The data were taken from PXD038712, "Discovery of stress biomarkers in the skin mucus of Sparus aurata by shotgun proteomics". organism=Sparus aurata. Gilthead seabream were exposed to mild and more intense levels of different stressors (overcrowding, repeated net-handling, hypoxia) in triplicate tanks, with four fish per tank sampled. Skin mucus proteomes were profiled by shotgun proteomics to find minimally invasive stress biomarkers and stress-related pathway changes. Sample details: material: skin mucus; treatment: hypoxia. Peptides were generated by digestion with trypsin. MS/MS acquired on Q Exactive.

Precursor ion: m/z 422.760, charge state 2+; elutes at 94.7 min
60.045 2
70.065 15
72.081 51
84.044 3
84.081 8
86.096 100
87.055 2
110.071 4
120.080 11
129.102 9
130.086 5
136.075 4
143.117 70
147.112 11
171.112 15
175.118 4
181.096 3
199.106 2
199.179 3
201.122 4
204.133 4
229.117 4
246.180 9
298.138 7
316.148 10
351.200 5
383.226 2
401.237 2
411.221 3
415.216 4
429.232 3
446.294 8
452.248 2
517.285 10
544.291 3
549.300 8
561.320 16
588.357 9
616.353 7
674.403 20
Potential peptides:
1. GLIDSLVK, near certain, 99%
Elemental formula: C38H69N9O12
Calculated mass: 843.5066 Da
Share of listed intensity explained: 78%
Backbone bonds with an ion: 5 of 7
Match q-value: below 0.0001
Precursor neutral mass: 843.505 Da
Residues whose order the peaks leave open: G1-L2, S5-L6
Peak labels:
ion	m/z
y1	147.112
y2	246.180
y4	446.294
y5	561.320
y6	674.403
b2	171.112
y1-H2O	129.102
y1-NH3	130.086
y5-NH3	544.291
a2	143.117
int SL	201.122
int ID	229.117
int IDS-H2O	298.138
int IDS	316.148
int DSLV	415.216
int LIDS	429.232
immonium S	60.045
immonium V	72.081
immonium K-NH3	84.081
immonium L/I	86.096